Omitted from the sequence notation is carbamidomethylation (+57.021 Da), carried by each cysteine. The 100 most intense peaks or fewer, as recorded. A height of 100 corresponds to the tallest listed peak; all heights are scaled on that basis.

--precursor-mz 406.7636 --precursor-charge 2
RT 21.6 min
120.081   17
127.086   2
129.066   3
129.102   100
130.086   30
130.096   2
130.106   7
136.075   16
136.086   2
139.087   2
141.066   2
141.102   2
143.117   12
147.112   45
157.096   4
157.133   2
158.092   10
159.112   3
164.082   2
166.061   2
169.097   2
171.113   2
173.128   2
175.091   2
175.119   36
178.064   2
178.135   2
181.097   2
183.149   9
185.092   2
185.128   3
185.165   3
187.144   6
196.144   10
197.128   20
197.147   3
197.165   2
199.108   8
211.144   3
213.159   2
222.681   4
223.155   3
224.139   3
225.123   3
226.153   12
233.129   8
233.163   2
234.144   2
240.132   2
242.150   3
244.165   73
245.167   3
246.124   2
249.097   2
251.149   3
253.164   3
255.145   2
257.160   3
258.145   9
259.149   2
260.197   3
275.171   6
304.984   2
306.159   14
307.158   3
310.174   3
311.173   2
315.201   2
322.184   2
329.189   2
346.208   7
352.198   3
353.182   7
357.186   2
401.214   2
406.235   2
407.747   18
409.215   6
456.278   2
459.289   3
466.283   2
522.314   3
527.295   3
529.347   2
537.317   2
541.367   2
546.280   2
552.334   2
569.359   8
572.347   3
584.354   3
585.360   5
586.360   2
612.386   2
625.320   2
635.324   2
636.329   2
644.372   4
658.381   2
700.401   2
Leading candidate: KVLLDPK (60%); alternatively QILLTPK (10%); alternatively another sequence or form (30%)
Observed mass: 811.513 Da
Identified fragments, assuming the first: y1-H2O 129.10; y2 244.17; y1 147.11; y1-NH3 130.09; y2-H2O 226.15; b5 569.36; y1-H2O 13C 130.11; y5 585.36; b2-NH3 211.14; y2 13C 245.17; y5 13C 586.36; b5-NH3 552.33; a5 541.37

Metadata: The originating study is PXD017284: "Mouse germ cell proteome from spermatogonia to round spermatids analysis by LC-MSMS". The biological material was derived from Mus musculus. Sample details: material: male germ cells; fraction: fraction 3. Peptides were generated by digestion with trypsin. Acquisition: HCD on Q Exactive HF.